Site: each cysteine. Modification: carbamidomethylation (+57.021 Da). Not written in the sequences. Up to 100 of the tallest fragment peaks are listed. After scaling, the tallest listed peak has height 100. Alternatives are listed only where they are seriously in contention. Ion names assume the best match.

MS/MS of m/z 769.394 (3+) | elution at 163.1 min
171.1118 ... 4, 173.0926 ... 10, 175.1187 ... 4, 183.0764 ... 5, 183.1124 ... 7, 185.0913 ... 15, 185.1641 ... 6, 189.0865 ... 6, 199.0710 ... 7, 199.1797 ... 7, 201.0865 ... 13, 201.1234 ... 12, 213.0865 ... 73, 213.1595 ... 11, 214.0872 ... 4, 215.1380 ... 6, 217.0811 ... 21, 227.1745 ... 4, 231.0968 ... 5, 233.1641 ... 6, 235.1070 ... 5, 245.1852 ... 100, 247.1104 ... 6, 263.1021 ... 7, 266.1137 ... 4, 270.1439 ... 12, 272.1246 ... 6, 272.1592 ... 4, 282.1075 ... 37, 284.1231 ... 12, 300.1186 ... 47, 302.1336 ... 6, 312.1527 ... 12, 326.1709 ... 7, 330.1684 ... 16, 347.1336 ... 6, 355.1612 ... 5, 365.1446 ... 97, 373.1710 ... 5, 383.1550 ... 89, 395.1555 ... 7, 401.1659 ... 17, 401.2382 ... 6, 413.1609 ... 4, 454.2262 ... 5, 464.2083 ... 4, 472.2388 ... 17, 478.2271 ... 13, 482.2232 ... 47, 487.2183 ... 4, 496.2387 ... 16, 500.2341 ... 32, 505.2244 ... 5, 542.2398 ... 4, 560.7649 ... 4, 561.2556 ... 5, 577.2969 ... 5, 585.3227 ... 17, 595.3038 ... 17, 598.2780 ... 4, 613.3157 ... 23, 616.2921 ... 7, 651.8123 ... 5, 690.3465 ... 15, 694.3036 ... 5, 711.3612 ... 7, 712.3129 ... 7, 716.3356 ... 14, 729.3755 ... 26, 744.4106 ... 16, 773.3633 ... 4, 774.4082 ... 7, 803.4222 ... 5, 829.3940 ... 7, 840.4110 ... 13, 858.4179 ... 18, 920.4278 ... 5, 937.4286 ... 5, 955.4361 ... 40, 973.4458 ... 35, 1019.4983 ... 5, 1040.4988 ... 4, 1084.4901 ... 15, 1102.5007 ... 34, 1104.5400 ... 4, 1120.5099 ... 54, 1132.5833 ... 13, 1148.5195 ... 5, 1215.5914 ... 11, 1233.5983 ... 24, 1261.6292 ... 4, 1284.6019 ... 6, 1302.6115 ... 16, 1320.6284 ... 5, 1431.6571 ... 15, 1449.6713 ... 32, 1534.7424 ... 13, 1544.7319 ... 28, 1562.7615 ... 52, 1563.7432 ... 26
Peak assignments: 245.1852 [y2 +LL], 744.4106 [y7], 201.0865 [b2 +EA], 302.1336 [b3 +T], 616.2921 [b6 +EGK], 729.3755 [b7 +I], 858.4179 [b8 +E], 973.4458 [b9 +D], 1120.5099 [b10 +F], 560.7649 [b10++], 1233.5983 [b11 +L], 1320.6284 [b12 +S], 1449.6713 [b13 +E], 1562.7615 [b14 +L], 227.1745 [y2-H2O], 183.0764 [b2-H2O], 284.1231 [b3-H2O], 413.1609 [b4-H2O], 598.2780 [b6-H2O], 711.3612 [b7-H2O], 840.4110 [b8-H2O], 955.4361 [b9-H2O], 1102.5007 [b10-H2O], 1215.5914 [b11-H2O], 1302.6115 [b12-H2O], 651.8123 [b12-H2O++], 1431.6571 [b13-H2O], 716.3356 [b13-H2O++], 1544.7319 [b14-H2O], 773.3633 [b14-NH3++], 173.0926 [a2], 183.1124 [int. LS-H2O], 185.0913 [int. PD-CO], 185.1641 [int. VL-CO], 189.0865 [int. ST], 199.0710 [int. SE-H2O], 201.1234 [int. LS], 213.0865 [int. PD], 213.1595 [int. VL], 217.0811 [int. SE], 231.0968 [int. TE], 235.1070 [int. DF-CO], 263.1021 [int. DF], 282.1075 [int. PDS-H2O], 300.1186 [int. PDS], 326.1709 [int. LPD], 401.1659 [int. PDST], 401.2382 [int. STVL], 500.2341 [int. PDSTV], 505.2244 [int. IEDF], 613.3157 [int. PDSTVL], 214.0872 [int. PD isotope]
Possible identities:
1. EATEGKIEDFLSELPDSTVLL 99%
Molecular formula: C102H164N22O38
Theoretical neutral mass: 2305.1577 Da
Intensity explained: 62%
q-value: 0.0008
Observed mass: 2305.160 Da
Termini: one end was not made by the enzyme

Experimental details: Digest: trypsin. Source instrument: Q Exactive Plus.